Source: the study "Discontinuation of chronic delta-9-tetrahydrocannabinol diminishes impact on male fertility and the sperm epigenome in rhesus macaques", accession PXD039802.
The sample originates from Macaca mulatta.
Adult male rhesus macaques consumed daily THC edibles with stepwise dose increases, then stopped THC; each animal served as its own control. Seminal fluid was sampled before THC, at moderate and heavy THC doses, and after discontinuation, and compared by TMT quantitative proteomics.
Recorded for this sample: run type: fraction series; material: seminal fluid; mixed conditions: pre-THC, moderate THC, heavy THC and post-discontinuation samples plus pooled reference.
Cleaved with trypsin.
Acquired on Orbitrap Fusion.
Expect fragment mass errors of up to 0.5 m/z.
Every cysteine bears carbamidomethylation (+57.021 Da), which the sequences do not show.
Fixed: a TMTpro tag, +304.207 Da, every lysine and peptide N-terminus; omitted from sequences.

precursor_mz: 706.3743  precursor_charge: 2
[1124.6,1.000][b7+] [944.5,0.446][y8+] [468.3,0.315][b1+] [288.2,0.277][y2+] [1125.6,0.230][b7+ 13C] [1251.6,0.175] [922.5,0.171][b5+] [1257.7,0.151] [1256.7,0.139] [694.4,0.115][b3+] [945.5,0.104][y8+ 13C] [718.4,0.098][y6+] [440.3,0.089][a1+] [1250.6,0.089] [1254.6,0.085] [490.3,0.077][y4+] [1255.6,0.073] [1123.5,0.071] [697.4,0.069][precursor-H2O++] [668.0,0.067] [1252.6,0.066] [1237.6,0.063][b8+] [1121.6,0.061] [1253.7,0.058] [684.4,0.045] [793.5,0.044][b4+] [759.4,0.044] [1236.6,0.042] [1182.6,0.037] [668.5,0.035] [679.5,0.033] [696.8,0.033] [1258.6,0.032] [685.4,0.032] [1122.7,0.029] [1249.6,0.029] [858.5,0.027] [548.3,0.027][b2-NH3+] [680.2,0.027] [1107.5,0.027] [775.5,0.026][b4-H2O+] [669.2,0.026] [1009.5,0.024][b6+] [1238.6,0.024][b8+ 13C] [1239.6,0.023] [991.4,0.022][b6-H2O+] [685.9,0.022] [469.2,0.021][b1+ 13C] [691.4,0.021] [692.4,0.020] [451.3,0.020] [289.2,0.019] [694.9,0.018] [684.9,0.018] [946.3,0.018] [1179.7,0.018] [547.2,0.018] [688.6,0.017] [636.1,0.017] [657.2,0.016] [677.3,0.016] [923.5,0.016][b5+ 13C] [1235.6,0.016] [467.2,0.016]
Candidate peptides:
1) YPEVESDLR, 99%
Modifications: only the fixed ones | Calculated monoisotopic mass: 1410.7315 Da | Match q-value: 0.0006 | Termini: one end was not made by the enzyme | Order not shown by the fragments: P2-E3